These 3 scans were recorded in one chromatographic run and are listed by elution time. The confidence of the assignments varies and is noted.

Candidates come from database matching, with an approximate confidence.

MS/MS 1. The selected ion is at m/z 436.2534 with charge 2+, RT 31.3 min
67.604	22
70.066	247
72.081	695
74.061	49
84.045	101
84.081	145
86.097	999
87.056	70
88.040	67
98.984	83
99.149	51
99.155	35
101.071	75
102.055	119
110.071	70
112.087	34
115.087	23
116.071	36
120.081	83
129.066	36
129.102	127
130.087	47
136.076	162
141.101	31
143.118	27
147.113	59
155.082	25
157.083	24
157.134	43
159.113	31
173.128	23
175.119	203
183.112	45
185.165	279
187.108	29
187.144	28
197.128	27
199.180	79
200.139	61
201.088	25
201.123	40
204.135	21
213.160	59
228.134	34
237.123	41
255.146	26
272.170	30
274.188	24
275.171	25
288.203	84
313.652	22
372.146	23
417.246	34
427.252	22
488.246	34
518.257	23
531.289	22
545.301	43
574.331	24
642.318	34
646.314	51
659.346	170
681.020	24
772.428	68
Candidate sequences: {"VLNQELR": "fairly high"}
Mods: none
Interpreted peaks: 72.08 V immonium; 84.05 E-H2O immonium; 86.10 L/I immonium; 87.06 N immonium; 101.07 Q immonium; 102.06 E immonium; 112.09 R-NH3 immonium; 175.12 y1; 185.17 a2; 200.14 internal-LN-CO; 213.16 b2; 228.13 internal-LN; 288.20 y2; 417.25 y3; 427.25 precursor-H2O^2; 545.30 y4; 642.32 y5-NH3; 659.35 y5; 772.43 y6

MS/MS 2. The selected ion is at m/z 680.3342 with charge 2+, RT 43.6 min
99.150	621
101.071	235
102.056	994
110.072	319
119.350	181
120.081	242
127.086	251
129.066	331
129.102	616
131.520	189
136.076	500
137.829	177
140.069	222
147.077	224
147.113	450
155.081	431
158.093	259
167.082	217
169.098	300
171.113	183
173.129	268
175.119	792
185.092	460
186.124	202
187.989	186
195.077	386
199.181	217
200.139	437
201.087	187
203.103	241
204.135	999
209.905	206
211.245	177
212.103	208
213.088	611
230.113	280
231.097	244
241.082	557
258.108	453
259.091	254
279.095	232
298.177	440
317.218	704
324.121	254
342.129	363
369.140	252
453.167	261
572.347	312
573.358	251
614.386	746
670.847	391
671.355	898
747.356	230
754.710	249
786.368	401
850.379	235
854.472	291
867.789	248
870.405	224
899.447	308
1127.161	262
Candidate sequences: unassigned

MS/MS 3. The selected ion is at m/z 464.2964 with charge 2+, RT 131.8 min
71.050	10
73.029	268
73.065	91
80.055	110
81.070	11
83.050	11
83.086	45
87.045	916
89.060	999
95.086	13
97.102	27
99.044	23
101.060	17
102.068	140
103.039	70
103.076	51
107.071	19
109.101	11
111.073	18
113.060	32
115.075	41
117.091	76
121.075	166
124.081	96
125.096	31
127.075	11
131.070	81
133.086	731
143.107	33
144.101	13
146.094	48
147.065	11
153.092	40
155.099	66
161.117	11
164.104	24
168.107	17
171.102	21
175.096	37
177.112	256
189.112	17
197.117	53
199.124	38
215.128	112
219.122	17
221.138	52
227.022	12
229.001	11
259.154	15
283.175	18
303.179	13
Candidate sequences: no reliable match

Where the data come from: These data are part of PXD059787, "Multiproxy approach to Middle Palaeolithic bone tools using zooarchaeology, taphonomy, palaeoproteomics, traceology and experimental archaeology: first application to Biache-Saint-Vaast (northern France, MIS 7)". For digestion, trypsin was used. Fragmentation = HCD.